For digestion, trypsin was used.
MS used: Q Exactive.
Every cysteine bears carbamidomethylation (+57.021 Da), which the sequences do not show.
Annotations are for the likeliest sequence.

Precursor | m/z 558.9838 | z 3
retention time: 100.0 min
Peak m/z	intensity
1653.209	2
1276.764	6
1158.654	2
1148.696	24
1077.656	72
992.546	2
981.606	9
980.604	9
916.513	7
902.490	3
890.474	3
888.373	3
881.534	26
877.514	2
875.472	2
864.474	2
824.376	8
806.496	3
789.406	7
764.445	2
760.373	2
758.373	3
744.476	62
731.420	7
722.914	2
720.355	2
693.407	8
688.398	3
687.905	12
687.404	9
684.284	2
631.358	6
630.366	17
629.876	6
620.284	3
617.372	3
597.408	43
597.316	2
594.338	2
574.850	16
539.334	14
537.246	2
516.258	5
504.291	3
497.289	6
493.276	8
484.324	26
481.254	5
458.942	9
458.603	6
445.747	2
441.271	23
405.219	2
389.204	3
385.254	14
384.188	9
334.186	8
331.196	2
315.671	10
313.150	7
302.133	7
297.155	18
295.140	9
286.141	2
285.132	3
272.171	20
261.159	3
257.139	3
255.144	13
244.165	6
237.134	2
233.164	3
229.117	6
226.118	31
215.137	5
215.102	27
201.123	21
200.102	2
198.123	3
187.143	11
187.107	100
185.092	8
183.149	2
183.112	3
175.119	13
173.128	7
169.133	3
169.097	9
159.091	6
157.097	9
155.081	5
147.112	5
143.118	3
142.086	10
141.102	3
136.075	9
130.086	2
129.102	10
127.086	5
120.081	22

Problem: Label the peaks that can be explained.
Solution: 175.119: y1, 272.171: y2, 385.254: y3, 484.324: y4, 597.408: y5, 744.476: y6, 881.534: y7, 441.271: y7^2, 980.604: y8, 1077.656: y9, 539.334: y9^2, 1148.696: y10, 574.850: y10^2, 687.404: y12^2, 458.603: y12^3, 215.102: b2, 302.133: b3, 255.144: y2-NH3, 630.366: y11-NH3^2, 187.107: a2, 141.102: AP-CO internal, 157.097: SP-CO internal, 169.097: AP internal, 185.092: SP internal, 198.123: PQ-CO internal, 200.102: QA internal, 226.118: PQ internal, 233.164: FL-CO internal, 237.134: VH internal, 257.139: HF-CO internal, 261.159: FL internal, 285.132: HF internal, 295.140: SPQ-H2O internal, 297.155: PQA internal, 313.150: SPQ internal, 334.186: PVH internal, 384.188: SPQA internal, 481.254: PVHF internal, 493.276: PQAPV internal, 497.289: VHFL internal, 594.338: PVHFL internal, 693.407: PVHFLV internal, 120.081: imm F, 458.942: y12^3+i, 687.905: y12^2+i, 981.606: y8+i

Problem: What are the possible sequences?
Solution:
1. DVSPQAPVHFLVIPR	99%